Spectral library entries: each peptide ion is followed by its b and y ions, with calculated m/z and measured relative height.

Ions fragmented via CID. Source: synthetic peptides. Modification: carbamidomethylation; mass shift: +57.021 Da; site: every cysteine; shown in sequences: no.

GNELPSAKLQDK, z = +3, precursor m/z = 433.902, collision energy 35
131.574; 1 "y2^2+"
147.113; 1 "y1"
172.072; 9 "b2"
195.603; 1 "y3^2+"
252.145; 1 "y4^2+"
262.140; 1 "y2"
301.114; 5 "b3"
316.192; 1 "y5^2+"
390.198; 1 "y3"
395.227; 3 "y7^2+"
399.211; 1 "b8^2+"
414.198; 3 "b4"
443.753; 100 "y8^2+"
455.753; 1 "b9^2+"
500.295; 26 "y9^2+"
503.282; 1 "y4"
511.251; 1 "b5"
519.783; 1 "b10^2+"
564.817; 43 "y10^2+"
577.296; 1 "b11^2+"
598.283; 1 "b6"
621.838; 1 "y11^2+"
631.377; 1 "y5"
669.320; 1 "b7"
702.414; 1 "y6"
789.446; 1 "y7"
797.415; 1 "b8"
886.499; 1 "y8"
910.499; 1 "b9"

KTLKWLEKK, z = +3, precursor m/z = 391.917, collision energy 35
138.108; 1 "y2^2+"
147.113; 10 "y1"
172.121; 1 "b3^2+"
230.150; 1 "b2"
236.168; 1 "b4^2+"
259.171; 2 "y4^2+"
275.208; 14 "y2"
329.208; 4 "b5^2+"
343.234; 14 "b3"
352.211; 25 "y5^2+"
404.250; 5 "y3"
416.258; 4 "y6^2+"
450.271; 13 "b7^2+"
471.329; 11 "b4"
472.800; 13 "y7^2+"
514.319; 56 "b8^2+"
517.334; 10 "y4"
523.324; 100 "y8^2+"
657.408; 1 "b5"
703.414; 5 "y5"
770.492; 1 "b6"
831.509; 1 "y6"
899.535; 4 "b7"
944.593; 1 "y7"

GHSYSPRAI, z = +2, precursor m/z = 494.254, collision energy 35
195.088; 55 "b2"
203.139; 1 "y2"
223.095; 1 "b4^2+"
228.650; 1 "y4^2+"
272.166; 1 "y5^2+"
282.120; 16 "b3"
353.698; 1 "y6^2+"
359.240; 1 "y3"
393.188; 2 "b7^2+"
397.214; 1 "y7^2+"
428.707; 8 "b8^2+"
445.183; 4 "b4"
456.293; 17 "y4"
465.743; 4 "y8^2+"
532.215; 5 "b5"
543.325; 20 "y5"
629.268; 1 "b6"
706.388; 77 "y6"
793.420; 100 "y7"
856.406; 1 "b8"

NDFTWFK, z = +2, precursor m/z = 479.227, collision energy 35
147.113; 4 "y1"
230.077; 34 "b2"
291.158; 1 "y4^2+"
294.181; 12 "y2"
364.692; 1 "y5^2+"
377.146; 23 "b3"
422.205; 3 "y6^2+"
581.308; 40 "y4"
664.273; 2 "b5"
728.377; 100 "y5"
811.341; 6 "b6"
843.404; 8 "y6"

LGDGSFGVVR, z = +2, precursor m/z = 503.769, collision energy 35
171.113; 15 "b2"
175.119; 10 "y1"
274.187; 36 "y2"
286.140; 23 "b3"
289.176; 1 "y5^2+"
332.692; 1 "y6^2+"
343.161; 11 "b4"
361.203; 2 "y7^2+"
373.256; 10 "y3"
418.717; 7 "y8^2+"
430.193; 100 "b5"
430.277; 100 "y4"
447.227; 11 "y9^2+"
577.262; 97 "b6"
577.346; 97 "y5"
634.283; 3 "b7"
664.378; 34 "y6"
721.399; 52 "y7"
733.352; 16 "b8"
832.420; 11 "b9"
836.426; 69 "y8"
893.448; 46 "y9"

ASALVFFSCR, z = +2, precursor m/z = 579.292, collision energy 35
175.119; 1 "y1"
230.114; 3 "b3"
335.150; 14 "y2"
343.198; 14 "b4"
358.663; 1 "y5^2+"
408.197; 1 "y6^2+"
422.182; 26 "y3"
442.266; 39 "b5"
464.739; 3 "y7^2+"
500.258; 10 "y8^2+"
543.774; 4 "y9^2+"
569.250; 36 "y4"
589.334; 10 "b6"
716.318; 100 "y5"
736.403; 17 "b7"
815.387; 36 "y6"
823.435; 9 "b8"
928.471; 6 "y7"
983.466; 3 "b9"
999.508; 2 "y8"
1086.540; 1 "y9"

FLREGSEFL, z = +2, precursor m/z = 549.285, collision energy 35
261.160; 6 "b2"
273.655; 1 "b4^2+"
279.170; 33 "y2"
302.166; 1 "b5^2+"
345.682; 1 "b6^2+"
408.213; 2 "y3"
410.203; 8 "b7^2+"
417.261; 32 "b3"
419.209; 2 "y7^2+"
475.751; 12 "y8^2+"
483.738; 100 "b8^2+"
495.245; 2 "y4"
552.266; 1 "y5"
603.325; 6 "b5"
681.309; 8 "y6"
690.357; 9 "b6"
819.400; 76 "b7"
837.410; 24 "y7"
950.494; 1 "y8"
966.468; 38 "b8"

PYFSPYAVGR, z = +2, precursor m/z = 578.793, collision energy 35
175.119; 1 "y1"
232.140; 6 "y2"
261.123; 35 "b2"
283.158; 1 "y5^2+"
331.209; 5 "y3"
331.685; 5 "y6^2+"
402.246; 1 "y4"
408.192; 21 "b3"
495.224; 22 "b4"
530.267; 2 "y9^2+"
565.309; 4 "y5"
592.277; 2 "b5"
662.362; 56 "y6"
749.394; 49 "y7"
826.377; 2 "b7"
896.462; 100 "y8"
925.445; 4 "b8"
982.467; 1 "b9"
1059.526; 8 "y9"

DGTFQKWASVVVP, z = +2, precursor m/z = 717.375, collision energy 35
215.139; 1 "y2"
274.103; 1 "b3"
314.207; 1 "y3"
339.166; 1 "b6^2+"
413.276; 1 "y4"
421.172; 1 "b4"
443.263; 1 "y8^2+"
467.725; 1 "b8^2+"
500.308; 1 "y5"
507.293; 1 "y9^2+"
511.241; 1 "b9^2+"
549.230; 1 "b5"
560.775; 3 "b10^2+"
571.345; 1 "y6"
580.827; 1 "y10^2+"
610.309; 56 "b11^2+"
631.351; 1 "y11^2+"
659.843; 100 "b12^2+"
659.861; 100 "y12^2+"
677.325; 1 "b6"
757.424; 1 "y7"
863.405; 1 "b7"
885.519; 1 "y8"
934.442; 1 "b8"
1013.578; 1 "y9"
1021.474; 1 "b9"
1120.542; 3 "b10"
1160.646; 1 "y10"
1219.611; 6 "b11"
1261.694; 1 "y11"
1318.679; 2 "b12"
1318.715; 2 "y12"

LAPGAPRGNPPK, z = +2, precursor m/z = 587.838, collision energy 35
185.128; 1 "b2"
244.166; 1 "y2"
282.181; 1 "b3"
332.200; 1 "b7^2+"
339.203; 1 "b4"
341.218; 5 "y3"
360.711; 1 "b8^2+"
383.222; 1 "y7^2+"
410.240; 1 "b5"
417.733; 1 "b9^2+"
418.741; 1 "y8^2+"
447.251; 1 "y9^2+"
455.261; 1 "y4"
466.259; 1 "b10^2+"
495.778; 100 "y10^2+"
507.293; 1 "b6"
512.283; 1 "y5"
514.785; 1 "b11^2+"
531.296; 8 "y11^2+"
663.394; 1 "b7"
668.384; 1 "y6"
720.415; 1 "b8"
765.437; 5 "y7"
834.458; 6 "b9"
836.474; 1 "y8"
893.495; 2 "y9"
931.511; 1 "b10"
990.548; 5 "y10"
1028.564; 1 "b11"
1061.585; 1 "y11"

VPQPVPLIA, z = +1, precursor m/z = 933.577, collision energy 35
316.223; 1 "y3"
325.187; 12 "b3"
413.276; 47 "y4"
422.240; 37 "b4"
512.344; 1 "y5"
521.308; 92 "b5"
609.397; 52 "y6"
618.361; 2 "b6"
731.445; 33 "b7"
737.456; 13 "y7"
834.508; 14 "y8"
844.529; 100 "b8"